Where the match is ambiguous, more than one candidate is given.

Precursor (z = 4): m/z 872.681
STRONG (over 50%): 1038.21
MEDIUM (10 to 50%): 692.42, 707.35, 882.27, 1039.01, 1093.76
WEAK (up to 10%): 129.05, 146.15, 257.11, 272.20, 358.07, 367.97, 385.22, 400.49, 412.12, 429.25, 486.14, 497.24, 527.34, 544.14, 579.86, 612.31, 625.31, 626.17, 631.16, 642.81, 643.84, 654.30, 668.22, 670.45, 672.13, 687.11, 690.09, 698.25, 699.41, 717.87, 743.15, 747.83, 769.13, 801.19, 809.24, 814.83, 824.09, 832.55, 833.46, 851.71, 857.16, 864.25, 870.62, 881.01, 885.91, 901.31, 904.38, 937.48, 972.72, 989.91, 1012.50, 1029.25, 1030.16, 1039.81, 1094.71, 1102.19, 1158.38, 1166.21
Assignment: N(+0.98)GDKQQAGTQQQQPSQVQQQQAAQQQQPKPR [95%]
Bonds covered: 11 of 30; Protein: Fragile X messenger ribonucleoprotein 1 homolog (Fmr1, Q9NFU0); Residues: 621-651
Identified fragments: {"y4": 497.24, "b5": 544.14, "y5": 625.31, "y5 M+1": 626.17, "b6": 672.13, "y18+++": 692.42, "b13++": 707.35, "b7": 743.15, "y15++": 882.27, "b9": 901.31, "b10": 1029.25, "y18++": 1038.21, "y19-NH3++": 1093.76, "y19++": 1102.19, "y20++": 1166.21}

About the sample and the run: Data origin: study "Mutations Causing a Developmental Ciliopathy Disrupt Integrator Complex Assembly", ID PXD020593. The study's record names Drosophila melanogaster and Homo sapiens. Enzyme: trypsin. Run on Orbitrap Fusion. Fragment m/z values are accurate only to about 0.5.